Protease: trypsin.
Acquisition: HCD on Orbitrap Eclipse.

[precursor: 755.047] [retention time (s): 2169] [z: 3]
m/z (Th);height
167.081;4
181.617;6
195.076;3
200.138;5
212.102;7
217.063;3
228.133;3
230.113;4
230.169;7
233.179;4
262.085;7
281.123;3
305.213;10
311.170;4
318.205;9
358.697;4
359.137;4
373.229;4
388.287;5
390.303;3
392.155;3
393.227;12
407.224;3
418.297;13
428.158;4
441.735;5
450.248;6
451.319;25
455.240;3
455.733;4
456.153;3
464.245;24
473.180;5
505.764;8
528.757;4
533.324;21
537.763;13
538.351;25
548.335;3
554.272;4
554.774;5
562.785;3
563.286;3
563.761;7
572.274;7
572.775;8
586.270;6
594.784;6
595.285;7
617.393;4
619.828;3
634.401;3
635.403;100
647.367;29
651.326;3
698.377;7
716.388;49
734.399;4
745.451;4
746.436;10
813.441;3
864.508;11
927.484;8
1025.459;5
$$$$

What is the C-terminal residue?
Residue: lysine (K).

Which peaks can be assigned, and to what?
451.319 → y1
538.351 → y2
635.403 → y3
318.205 → y3++
864.508 → y5
418.297 → b1
533.324 → b2
647.367 → b3
1025.459 → b6
617.393 → y3-H2O
745.451 → y4-H2O
746.436 → y4-NH3
373.229 → y4-H2O++
716.388 → b4-H3PO4
813.441 → b5-H3PO4
927.484 → b6-H3PO4
390.303 → a1
200.138 → internal NI-CO
212.102 → internal PN
228.133 → internal NI
230.113 → internal TQ
262.085 → internal NM(ox)
359.137 → internal PNM(ox)
473.180 → internal PNM(ox)N
305.213 → cleaved tag

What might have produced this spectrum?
{"(tmtpro)-LDNS(ph)PNM(ox)NITQPSK(tmtpro)": "99%"}

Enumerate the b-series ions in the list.
b1, b2, b3 and b6.

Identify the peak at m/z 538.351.
m/z 538.351 represents y2, namely the last 2 residues (SK), charge 1+.

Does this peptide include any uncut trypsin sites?
No.

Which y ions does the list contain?
y1, y2, y3 and y5.